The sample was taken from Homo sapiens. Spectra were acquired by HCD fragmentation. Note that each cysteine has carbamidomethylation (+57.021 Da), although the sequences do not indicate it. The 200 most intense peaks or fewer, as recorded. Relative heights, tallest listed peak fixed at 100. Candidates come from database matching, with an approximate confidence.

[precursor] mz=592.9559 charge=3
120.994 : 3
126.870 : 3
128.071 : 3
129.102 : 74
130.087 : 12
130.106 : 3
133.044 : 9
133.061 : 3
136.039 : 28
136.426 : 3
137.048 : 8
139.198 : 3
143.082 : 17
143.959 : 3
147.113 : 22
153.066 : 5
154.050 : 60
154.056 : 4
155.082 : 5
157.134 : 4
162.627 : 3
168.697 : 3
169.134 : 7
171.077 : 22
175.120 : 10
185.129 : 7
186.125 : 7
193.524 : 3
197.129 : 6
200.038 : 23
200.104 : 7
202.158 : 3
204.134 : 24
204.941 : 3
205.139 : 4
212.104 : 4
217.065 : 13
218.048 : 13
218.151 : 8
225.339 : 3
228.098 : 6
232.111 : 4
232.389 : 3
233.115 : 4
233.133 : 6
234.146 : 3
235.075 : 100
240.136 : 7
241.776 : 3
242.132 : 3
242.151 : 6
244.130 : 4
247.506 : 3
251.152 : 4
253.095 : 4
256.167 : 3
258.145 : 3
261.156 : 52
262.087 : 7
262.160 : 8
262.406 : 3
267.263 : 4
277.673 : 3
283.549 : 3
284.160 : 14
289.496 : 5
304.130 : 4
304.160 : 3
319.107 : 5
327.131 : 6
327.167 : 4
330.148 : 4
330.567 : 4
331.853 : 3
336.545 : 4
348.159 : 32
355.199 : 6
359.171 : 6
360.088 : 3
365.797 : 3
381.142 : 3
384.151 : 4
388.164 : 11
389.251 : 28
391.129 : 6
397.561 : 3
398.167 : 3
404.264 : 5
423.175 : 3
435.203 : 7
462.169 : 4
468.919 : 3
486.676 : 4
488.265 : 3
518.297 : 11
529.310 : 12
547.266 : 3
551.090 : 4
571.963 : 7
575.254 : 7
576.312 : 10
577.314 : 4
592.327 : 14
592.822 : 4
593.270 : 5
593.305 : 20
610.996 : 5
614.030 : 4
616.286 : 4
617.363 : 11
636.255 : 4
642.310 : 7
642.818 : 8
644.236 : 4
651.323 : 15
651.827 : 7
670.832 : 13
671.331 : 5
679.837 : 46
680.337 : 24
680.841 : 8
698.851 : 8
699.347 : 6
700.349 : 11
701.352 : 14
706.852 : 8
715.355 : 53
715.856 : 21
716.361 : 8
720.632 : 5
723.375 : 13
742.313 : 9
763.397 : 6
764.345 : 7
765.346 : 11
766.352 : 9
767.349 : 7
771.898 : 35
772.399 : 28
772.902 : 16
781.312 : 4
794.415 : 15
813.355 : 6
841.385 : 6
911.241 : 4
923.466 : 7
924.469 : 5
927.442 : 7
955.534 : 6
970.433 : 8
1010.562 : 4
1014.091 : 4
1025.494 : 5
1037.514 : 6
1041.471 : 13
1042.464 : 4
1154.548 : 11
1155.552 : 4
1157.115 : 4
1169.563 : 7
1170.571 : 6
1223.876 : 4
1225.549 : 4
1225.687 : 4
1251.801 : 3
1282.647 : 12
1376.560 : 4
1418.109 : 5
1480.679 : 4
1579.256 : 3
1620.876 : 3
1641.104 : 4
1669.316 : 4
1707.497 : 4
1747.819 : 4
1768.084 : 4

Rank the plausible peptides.
SM(+15.99)LAGPNDRSDVEKGGK, 0.99

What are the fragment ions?
147.113 y1 +K, 204.134 y2 +G, 261.156 y3 +G, 389.251 y4 +K, 518.297 y5 +E, 617.363 y6 +V, 488.265 y9 2+ +RSD, 651.323 y12 2+ +PND, 679.837 y13 2+ +G, 715.355 y14 2+ +A, 771.898 y15 2+ +L, 235.075 b2 +SM(+15.99), 348.159 b3 +L, 129.102 y1-H2O, 130.087 y1-NH3, 186.125 y2-H2O, 244.130 y3-NH3, 642.818 y12-NH3 2+, 670.832 y13-H2O 2+, 171.077 b2-CH4SO, 217.065 b2-H2O, 284.160 b3-CH4SO, 330.148 b3-H2O, 355.199 b4-CH4SO, 155.082 GP internal, 157.134 LA-CO internal, 185.129 LA internal, 212.104 PN internal, 240.136 EK-H2O internal, 242.151 LAG internal, 258.145 EK internal, 327.131 PND internal, 384.151 GPND internal, 130.106 y1-H2O isotope, 205.139 y2 isotope, 262.160 y3 isotope, 651.827 y12 2+ isotope, 671.331 y13-H2O 2+ isotope, 680.337 y13 2+ isotope, 680.841 y13 2+ 2nd isotope, 715.856 y14 2+ isotope, 716.361 y14 2+ 2nd isotope, 772.399 y15 2+ isotope, 772.902 y15 2+ 2nd isotope

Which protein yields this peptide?
Ubiquitin recognition factor in ER-associated degradation protein 1 (UFD1, Q92890), residues 29 to 45.

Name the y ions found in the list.
y1, y2, y3, y4, y5, y6, y9, y12, y13, y14 and y15.

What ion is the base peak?
The peak at m/z 235.075 is the ion b2, which here means the first 2 residues (SM), charge 1+.

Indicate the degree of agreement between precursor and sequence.
Expected m/z 592.9563; deviation -0.8 ppm.